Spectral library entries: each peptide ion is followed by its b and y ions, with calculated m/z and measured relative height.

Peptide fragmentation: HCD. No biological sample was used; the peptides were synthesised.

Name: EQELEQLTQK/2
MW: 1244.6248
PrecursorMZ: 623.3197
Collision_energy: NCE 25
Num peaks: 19
147.113 16 y1
258.108 27 b2
275.171 16 y2
309.184 1 y5²⁺
373.706 1 y6²⁺
376.219 53 y3
387.151 12 b3
430.248 5 y7²⁺
489.303 33 y4
494.769 5 y8²⁺
500.235 5 b4
558.798 4 y9²⁺
617.362 60 y5
629.278 3 b5
746.404 100 y6
757.336 2 b6
859.488 50 y7
870.420 3 b7
988.531 62 y8

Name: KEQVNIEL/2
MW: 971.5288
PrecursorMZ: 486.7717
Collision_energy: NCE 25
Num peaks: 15
132.102 80 y1
258.145 2 b2
261.145 20 y2
300.161 19 b5²⁺
356.703 19 b6²⁺
374.229 6 y3
386.203 8 b3
421.224 18 b7²⁺
485.272 19 b4
488.271 3 y4
587.340 1 y5
599.315 51 b5
712.399 100 b6
715.398 1 y6
841.441 78 b7

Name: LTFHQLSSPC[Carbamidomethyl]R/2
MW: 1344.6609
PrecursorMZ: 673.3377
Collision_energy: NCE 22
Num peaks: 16
175.119 7 y1
215.139 7 b2
432.202 33 y3
492.738 59 y8²⁺
499.266 40 b4
519.234 29 y4
566.272 100 y9²⁺
606.266 56 y5
616.796 22 y10²⁺
627.325 38 b5
719.350 63 y6
740.409 33 b6
827.441 20 b7
847.409 68 y7
914.473 8 b8
984.468 24 y8

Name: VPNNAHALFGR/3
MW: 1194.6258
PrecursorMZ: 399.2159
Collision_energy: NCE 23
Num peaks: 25
175.119 1 y1
190.108 1 y3²⁺
197.128 2 b2
232.140 1 y2
246.650 1 y4²⁺
282.169 1 y5²⁺
317.159 4 b6²⁺
350.698 2 y6²⁺
352.677 2 b7²⁺
379.209 6 y3
386.217 1 y7²⁺
409.219 1 b8²⁺
425.214 1 b4
443.238 4 y8²⁺
492.293 5 y4
496.251 1 b5
500.260 21 y9²⁺
548.786 100 y10²⁺
563.330 7 y5
633.310 1 b6
700.389 3 y6
704.347 1 b7
771.426 1 y7
885.469 1 y8
999.512 1 y9

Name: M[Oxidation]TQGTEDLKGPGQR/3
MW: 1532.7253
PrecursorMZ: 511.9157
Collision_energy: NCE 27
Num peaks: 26
175.119 2 y1
229.130 3 y4²⁺
249.090 24 b2
257.640 5 y5²⁺
303.178 1 y2
321.688 12 y6²⁺
360.199 1 y3
377.149 7 b3
378.230 57 y7²⁺
434.170 1 b4
435.743 9 y8²⁺
510.737 1 b9²⁺
514.273 51 y5
535.218 1 b5
550.788 14 y10²⁺
579.299 100 y11²⁺
642.368 7 y6
643.328 62 y12²⁺
664.261 1 b6
693.852 34 y13²⁺
755.452 3 y7
779.288 7 b7
870.479 1 y8
892.372 1 b8
999.522 1 y9
1157.591 1 y11

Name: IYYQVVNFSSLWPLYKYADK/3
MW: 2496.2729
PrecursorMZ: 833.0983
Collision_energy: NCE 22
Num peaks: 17
277.155 51 b2
440.218 12 b3
499.271 5 y8²⁺
568.277 14 b4
592.311 4 y9²⁺
624.335 12 y5
667.345 20 b5
735.885 7 y12²⁺
766.413 6 b6
809.419 6 y13²⁺
866.441 19 y14²⁺
915.975 50 y15²⁺
965.509 41 y16²⁺
997.535 12 y8
1029.538 31 y17²⁺
1111.070 100 y18²⁺
1192.602 18 y19²⁺

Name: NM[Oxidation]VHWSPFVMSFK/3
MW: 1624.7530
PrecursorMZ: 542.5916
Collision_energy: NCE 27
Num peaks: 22
147.113 17 y1
262.086 17 b2
294.181 11 y2
306.165 15 y5²⁺
342.650 6 b5²⁺
381.213 37 y3
386.166 21 b6²⁺
428.225 93 y7²⁺
434.692 15 b7²⁺
498.213 19 b4
508.226 5 b8²⁺
512.254 95 y4
611.322 100 y5
633.310 12 y10²⁺
682.845 19 y11²⁺
756.362 14 y12²⁺
758.391 45 y6
771.324 45 b6
855.443 72 y7
942.475 11 y8
1015.445 20 b8
1128.555 5 y9

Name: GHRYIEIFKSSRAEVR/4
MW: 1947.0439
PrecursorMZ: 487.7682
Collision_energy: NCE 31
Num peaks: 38
175.119 14 y1
176.098 2 b3²⁺
195.088 9 b2
237.637 1 y4²⁺
257.630 11 b4²⁺
274.187 32 y2
311.514 2 y8³⁺
314.172 17 b5²⁺
315.688 1 y5²⁺
351.189 7 b3
359.204 4 y6²⁺
360.537 14 y9³⁺
378.693 54 b6²⁺
398.231 15 y10³⁺
402.720 34 y7²⁺
403.230 14 y3
435.235 21 b7²⁺
441.246 3 y11³⁺
466.767 68 y8²⁺
474.267 7 y4
492.269 5 b12³⁺
508.769 3 b8²⁺
514.252 10 b4
533.295 1 y13³⁺
540.301 100 y9²⁺
558.962 5 b14³⁺
585.328 17 y14³⁺
591.985 1 b15³⁺
596.844 38 y10²⁺
616.333 8 b10²⁺
627.336 7 b5
631.015 2 y15³⁺
661.365 26 y11²⁺
717.907 2 y12²⁺
756.379 28 b6
799.438 1 y13²⁺
869.463 7 b7
1016.531 2 b8

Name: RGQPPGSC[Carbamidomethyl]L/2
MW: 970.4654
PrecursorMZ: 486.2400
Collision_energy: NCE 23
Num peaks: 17
132.102 24 y1
214.130 5 b2
220.124 5 b4²⁺
268.651 6 b5²⁺
292.133 53 y2
297.161 11 b6²⁺
340.677 13 b7²⁺
342.188 100 b3
379.165 6 y3
420.693 6 b8²⁺
439.241 23 b4
533.239 21 y5
536.294 2 b5
593.315 33 b6
630.292 72 y6
680.347 73 b7
840.378 53 b8

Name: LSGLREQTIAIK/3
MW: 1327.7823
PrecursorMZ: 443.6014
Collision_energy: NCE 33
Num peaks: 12
147.113 37 y1
201.123 15 b2
258.145 2 b3
260.197 19 y2
331.234 12 y3
443.243 32 b8²⁺
479.788 1 y8²⁺
536.330 2 y9²⁺
564.840 47 y10²⁺
608.356 100 y11²⁺
885.479 6 b8
1069.600 8 b10

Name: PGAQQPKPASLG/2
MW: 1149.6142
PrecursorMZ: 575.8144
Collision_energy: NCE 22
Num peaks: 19
155.081 7 b2
189.123 11 y2
226.119 11 b3
276.155 8 y3
354.177 34 b4
438.240 11 b9²⁺
444.245 41 y5
481.756 14 b10²⁺
482.236 89 b5
538.298 100 b11²⁺
579.289 7 b6
669.393 91 y7
707.383 42 b7
797.452 15 y8
875.473 14 b9
925.510 7 y9
962.505 14 b10
996.547 10 y10
1053.569 14 y11

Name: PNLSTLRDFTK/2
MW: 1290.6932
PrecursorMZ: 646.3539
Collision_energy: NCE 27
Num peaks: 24
147.113 35 y1
212.103 100 b2
248.160 27 y2
325.187 44 b3
395.229 32 y3
412.219 9 b4
449.243 6 b8²⁺
484.264 2 y8²⁺
510.256 6 y4
522.777 7 b9²⁺
540.806 14 y9²⁺
573.301 15 b10²⁺
597.828 52 y10²⁺
626.351 2 b6
666.357 15 y5
779.441 13 y6
782.452 6 b7
880.489 29 y7
897.479 37 b8
967.521 82 y8
1044.547 23 b9
1080.605 63 y9
1145.595 25 b10
1194.648 27 y10

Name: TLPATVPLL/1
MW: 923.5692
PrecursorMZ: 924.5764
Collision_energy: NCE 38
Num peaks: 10
132.102 1 y1
215.139 32 b2
245.186 46 y2
312.192 15 b3
342.239 100 y3
383.229 11 b4
441.307 10 y4
484.277 6 b5
583.345 3 b6
710.445 1 y7

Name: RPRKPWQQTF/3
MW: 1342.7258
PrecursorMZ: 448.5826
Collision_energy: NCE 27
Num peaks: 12
166.086 61 y1
205.635 1 b3²⁺
254.161 1 b2
267.134 26 y2
269.682 1 b4²⁺
395.193 1 y3
410.262 1 b3
411.248 8 b6²⁺
475.278 41 b7²⁺
539.307 100 b8²⁺
589.831 76 b9²⁺
594.320 1 y9²⁺